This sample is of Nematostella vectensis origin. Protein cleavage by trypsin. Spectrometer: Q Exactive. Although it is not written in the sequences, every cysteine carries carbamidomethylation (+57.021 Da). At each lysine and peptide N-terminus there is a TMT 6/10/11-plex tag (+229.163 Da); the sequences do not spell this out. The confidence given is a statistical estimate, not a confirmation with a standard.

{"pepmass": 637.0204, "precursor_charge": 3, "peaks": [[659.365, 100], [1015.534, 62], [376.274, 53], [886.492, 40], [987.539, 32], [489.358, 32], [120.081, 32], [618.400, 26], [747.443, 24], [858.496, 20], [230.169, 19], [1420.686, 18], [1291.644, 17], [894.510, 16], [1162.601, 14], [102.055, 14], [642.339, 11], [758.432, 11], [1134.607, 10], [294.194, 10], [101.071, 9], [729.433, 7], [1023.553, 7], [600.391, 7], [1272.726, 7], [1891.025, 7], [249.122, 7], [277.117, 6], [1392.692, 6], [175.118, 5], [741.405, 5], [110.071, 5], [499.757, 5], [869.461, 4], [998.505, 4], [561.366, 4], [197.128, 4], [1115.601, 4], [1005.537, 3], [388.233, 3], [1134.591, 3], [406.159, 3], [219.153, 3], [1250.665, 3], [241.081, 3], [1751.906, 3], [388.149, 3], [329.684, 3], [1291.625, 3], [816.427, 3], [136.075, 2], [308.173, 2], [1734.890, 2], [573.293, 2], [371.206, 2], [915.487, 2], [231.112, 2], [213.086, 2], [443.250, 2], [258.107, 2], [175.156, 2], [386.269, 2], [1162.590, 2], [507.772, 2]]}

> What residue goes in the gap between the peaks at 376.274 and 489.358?
Between the peaks lies a gap of 113.084, matching leucine or isoleucine (L/I), for which the residue mass is 113.084.

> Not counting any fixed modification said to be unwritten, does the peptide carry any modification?
None.

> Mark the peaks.
101.071 imm Q; 102.055 imm E; 120.081 imm F; 230.169 intact tag; 249.122 int. EF-CO; 258.107 int. QE; 277.117 int. EF; 371.206 b5-NH3++; 376.274 y1; 386.269 b1; 388.149 int. EFE-H2O; 406.159 int. EFE; 489.358 y2; 499.757 b7-NH3++; 573.293 b8-NH3++; 600.391 y3-H2O; 618.400 y3; 642.339 b4-NH3; 659.365 b4; 729.433 y4-H2O; 741.405 b5-NH3; 747.443 y4; 758.432 b5; 858.496 a6; 869.461 b6-NH3; 886.492 b6; 894.510 y5; 987.539 a7; 998.505 b7-NH3; 1005.537 y6-H2O; 1015.534 b7; 1023.553 y6; 1134.591 y7-NH3; 1134.607 a8; 1162.601 b8; 1291.644 b9; 1392.692 a10; 1420.686 b10

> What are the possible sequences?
{"RGTDVQEFEEIK": "high"}

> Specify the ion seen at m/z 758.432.
m/z 758.432 is due to b5, that is, the first 5 residues (RGTDV), charge 1+.